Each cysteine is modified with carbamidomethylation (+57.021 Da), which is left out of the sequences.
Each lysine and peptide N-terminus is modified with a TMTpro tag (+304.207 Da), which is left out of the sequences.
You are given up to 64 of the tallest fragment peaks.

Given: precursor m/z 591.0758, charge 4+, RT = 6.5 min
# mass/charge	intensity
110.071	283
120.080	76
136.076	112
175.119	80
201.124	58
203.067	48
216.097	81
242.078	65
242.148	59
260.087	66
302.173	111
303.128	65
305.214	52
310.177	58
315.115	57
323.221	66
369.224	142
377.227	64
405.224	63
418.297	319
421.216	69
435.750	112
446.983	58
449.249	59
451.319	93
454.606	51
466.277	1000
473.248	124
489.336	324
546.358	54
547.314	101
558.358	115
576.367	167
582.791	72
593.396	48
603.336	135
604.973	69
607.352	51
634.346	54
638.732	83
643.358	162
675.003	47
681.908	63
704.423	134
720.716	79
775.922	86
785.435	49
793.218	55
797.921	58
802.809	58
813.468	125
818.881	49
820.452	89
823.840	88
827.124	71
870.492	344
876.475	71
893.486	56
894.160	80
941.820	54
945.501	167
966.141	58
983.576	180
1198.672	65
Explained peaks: imm(H) (110.071) | y1 (175.119) | int. SI (201.124) | int. DS (203.067) | int. SQ (216.097) | int. GDS-H2O (242.078) | int. QL (242.148) | int. GDS (260.087) | y5^2 (302.173) | int. SSQ (303.128) | tag ion (305.214) | y3 (369.224) | int. GPIH (405.224) | b1 (418.297) | y8^2 (435.750) | y4-NH3 (449.249) | y4 (466.277) | b2 (489.336) | b3-H2O (558.358) | b3 (576.367) | y5 (603.336) | y12-H2O^2 (634.346) | y12^2 (643.358) | b4 (704.423) | y7 (813.468) | y8 (870.492) | b6 (876.475) | b7-H2O (945.501) | y9 (983.576) | y11 (1198.672)
Interpretation: LASQGDSISSQLGPIHPPPR (very strong)
Modified residues: only the fixed ones
Monoisotopic mass: 2360.2773 Da
Backbone bonds with an ion: 14 of 19
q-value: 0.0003
Protein: Far upstream element-binding protein 2 (KHSRP, Q92945)
Species: Homo sapiens
Residues whose order the peaks leave open: G5-D6, S7-I8, S10-Q11, P14-I15

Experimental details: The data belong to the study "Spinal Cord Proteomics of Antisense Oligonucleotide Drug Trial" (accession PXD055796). This one is from Homo sapiens. The sample: run type: fraction series; material: spinal cord tissue; extract: high-pH reversed-phase peptide fraction; fraction: 87. Digestion: trypsin. The fragmentation method was HCD, and the measurements were made on Orbitrap Astral.